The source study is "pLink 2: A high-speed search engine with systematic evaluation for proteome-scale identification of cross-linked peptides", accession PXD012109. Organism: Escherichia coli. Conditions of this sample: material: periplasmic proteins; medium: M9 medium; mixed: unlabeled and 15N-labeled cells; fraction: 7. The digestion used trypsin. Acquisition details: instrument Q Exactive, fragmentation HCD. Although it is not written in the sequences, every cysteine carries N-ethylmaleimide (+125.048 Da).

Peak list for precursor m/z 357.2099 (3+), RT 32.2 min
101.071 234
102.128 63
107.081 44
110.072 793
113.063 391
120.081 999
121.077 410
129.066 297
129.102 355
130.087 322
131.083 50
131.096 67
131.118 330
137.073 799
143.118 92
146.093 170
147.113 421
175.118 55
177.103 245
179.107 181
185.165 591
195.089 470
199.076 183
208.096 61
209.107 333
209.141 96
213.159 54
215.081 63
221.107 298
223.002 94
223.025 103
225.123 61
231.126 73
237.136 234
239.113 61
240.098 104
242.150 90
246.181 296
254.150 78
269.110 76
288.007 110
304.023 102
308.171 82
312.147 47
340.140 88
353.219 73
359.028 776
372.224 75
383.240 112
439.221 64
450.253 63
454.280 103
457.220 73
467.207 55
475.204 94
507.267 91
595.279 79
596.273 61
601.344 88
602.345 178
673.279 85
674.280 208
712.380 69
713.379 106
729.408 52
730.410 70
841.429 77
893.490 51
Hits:
1) VLQQFAHVK - near certain, 98%
Mods: none
Theoretical neutral mass: 1068.6080 Da
Share of listed intensity explained: 36%
Cleavages seen: 7 of 8
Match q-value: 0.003
Protein: 2-oxoglutarate dehydrogenase E1 component (sucA, P0AFG5)
Location: 859-867
Precursor neutral mass: 1068.608 Da
Specificity: one end was not made by the enzyme
Labelled peaks:
imm. Q 101.071
imm. H 110.072
imm. F 120.081
y1-H2O 129.102
y1-NH3 130.087
y1 147.113
a2 185.165
b2 213.159
y2 246.181
internal-AHV 308.171
y3 383.240
y4 454.280
y5 601.344
y6-NH3 712.380
y6 729.408